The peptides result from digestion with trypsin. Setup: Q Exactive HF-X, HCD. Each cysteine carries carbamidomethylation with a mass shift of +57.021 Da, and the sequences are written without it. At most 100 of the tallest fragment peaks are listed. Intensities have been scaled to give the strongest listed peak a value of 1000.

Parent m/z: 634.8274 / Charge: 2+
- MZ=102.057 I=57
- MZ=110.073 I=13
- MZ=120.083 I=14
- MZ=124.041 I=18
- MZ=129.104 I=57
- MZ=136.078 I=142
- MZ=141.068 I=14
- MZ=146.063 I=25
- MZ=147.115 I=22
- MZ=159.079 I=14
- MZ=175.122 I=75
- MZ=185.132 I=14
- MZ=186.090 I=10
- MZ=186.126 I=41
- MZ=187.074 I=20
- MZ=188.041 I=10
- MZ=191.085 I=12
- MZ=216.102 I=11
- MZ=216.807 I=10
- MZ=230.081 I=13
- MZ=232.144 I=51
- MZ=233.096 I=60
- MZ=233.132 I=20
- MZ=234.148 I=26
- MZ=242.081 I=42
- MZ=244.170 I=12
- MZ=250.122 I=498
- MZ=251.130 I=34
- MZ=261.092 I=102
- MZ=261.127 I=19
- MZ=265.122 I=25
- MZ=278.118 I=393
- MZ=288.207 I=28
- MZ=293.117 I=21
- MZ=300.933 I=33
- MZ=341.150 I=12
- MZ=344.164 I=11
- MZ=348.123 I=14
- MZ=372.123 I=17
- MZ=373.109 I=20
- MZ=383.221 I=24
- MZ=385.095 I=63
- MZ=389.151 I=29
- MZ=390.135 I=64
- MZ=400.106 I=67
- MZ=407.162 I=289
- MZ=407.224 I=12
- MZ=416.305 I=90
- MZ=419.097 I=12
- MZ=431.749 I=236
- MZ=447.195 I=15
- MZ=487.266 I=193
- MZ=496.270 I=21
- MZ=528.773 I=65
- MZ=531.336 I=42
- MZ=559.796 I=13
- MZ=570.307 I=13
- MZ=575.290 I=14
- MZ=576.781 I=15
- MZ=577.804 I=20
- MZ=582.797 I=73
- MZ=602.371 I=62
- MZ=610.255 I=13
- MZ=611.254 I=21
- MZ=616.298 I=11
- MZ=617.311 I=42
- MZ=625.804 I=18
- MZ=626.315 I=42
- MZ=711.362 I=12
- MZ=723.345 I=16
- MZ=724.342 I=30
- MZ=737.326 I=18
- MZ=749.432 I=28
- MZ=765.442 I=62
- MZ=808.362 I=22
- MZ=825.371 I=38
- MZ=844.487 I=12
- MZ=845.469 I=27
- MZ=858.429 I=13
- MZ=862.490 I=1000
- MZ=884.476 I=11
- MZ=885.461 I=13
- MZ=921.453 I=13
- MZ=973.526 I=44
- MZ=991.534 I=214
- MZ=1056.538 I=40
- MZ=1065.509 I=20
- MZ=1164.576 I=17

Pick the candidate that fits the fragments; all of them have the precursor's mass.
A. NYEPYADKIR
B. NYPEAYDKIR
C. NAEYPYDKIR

Best fit: A
Count of matched b and y ions: 12 for A, 8 for B and 5 for C.

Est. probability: 99%
Peak annotations: 175.122 is y1, 288.207 is y2, 416.305 is y3, 531.336 is y4, 602.371 is y5, 765.442 is y6, 383.221 is y6^2, 862.490 is y7, 431.749 is y7^2, 991.534 is y8, 496.270 is y8^2, 577.804 is y9^2, 278.118 is b2, 407.162 is b3, 844.487 is y7-18, 845.469 is y7-17, 973.526 is y8-18, 487.266 is y8-18^2, 261.092 is b2-17, 389.151 is b3-18, 390.135 is b3-17, 250.122 is a2, 626.315 is p-17^2, 159.079 is int(AD-28), 187.074 is int(AD), 233.132 is int(PY-28), 261.127 is int(PY), 265.122 is int(YE-28), 293.117 is int(YE), 447.195 is int(PYAD), 575.290 is int(PYADK), 102.057 is immonium E, 136.078 is immonium Y